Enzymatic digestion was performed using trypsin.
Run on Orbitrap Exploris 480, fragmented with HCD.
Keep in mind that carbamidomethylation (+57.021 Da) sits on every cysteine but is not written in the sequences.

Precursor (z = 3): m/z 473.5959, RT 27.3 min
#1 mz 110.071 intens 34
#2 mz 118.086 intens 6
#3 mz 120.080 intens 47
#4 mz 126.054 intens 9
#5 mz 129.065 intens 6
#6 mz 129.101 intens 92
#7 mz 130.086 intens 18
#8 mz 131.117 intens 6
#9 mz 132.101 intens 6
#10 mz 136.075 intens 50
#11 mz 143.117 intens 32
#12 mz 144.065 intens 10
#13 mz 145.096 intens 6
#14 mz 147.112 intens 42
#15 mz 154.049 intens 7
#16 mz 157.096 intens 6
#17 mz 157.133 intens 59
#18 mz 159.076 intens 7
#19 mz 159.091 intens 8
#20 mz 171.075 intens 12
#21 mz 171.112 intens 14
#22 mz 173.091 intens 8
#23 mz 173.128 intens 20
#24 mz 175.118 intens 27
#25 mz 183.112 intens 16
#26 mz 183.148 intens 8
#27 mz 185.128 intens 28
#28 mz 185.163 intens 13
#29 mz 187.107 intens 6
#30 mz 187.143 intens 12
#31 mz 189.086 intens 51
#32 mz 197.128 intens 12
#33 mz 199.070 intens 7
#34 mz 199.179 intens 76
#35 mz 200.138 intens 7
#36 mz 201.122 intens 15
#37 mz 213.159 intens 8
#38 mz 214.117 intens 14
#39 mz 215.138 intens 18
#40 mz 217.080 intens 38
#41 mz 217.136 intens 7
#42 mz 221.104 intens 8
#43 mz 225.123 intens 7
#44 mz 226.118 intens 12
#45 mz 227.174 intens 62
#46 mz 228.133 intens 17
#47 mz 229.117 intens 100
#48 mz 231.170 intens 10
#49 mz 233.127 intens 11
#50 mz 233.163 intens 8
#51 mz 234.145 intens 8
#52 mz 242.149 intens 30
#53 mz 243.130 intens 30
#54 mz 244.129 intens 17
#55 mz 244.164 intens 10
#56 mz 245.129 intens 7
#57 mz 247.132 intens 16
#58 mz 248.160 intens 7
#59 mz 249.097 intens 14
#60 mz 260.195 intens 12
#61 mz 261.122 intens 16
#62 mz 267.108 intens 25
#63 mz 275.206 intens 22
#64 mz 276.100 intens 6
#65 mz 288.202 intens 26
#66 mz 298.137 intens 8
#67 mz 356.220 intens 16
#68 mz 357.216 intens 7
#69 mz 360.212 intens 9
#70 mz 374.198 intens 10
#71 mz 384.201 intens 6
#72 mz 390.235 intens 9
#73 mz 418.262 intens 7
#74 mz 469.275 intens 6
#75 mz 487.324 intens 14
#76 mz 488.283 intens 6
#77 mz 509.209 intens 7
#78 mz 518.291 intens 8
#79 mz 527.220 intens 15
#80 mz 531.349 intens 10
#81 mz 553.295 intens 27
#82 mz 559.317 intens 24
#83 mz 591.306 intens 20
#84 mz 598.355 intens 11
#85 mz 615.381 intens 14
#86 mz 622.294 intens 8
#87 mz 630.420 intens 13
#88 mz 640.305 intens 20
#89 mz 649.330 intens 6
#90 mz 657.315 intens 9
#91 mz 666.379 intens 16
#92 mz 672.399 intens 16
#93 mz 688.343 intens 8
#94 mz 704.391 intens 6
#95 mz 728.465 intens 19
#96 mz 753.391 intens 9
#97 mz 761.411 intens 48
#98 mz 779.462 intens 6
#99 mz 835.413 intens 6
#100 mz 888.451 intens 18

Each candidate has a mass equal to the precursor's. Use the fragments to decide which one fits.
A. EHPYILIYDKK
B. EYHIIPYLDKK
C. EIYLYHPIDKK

EHPYILIYDKK, choice A. Match counts for b and y ions: 10 for A, 5 for B and 4 for C.

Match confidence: almost certain, 99%
Annotated peaks: 110.071 (H immonium); 129.101 (y1-H2O); 130.086 (y1-NH3); 136.075 (Y immonium); 147.112 (y1); 187.107 (y3-NH3²⁺); 249.097 (b2-H2O); 267.108 (b2); 275.206 (y2); 390.235 (y3); 509.209 (b4-H2O); 527.220 (b4); 553.295 (y4); 622.294 (b5-H2O); 640.305 (b5); 666.379 (y5); 753.391 (b6); 779.462 (y6)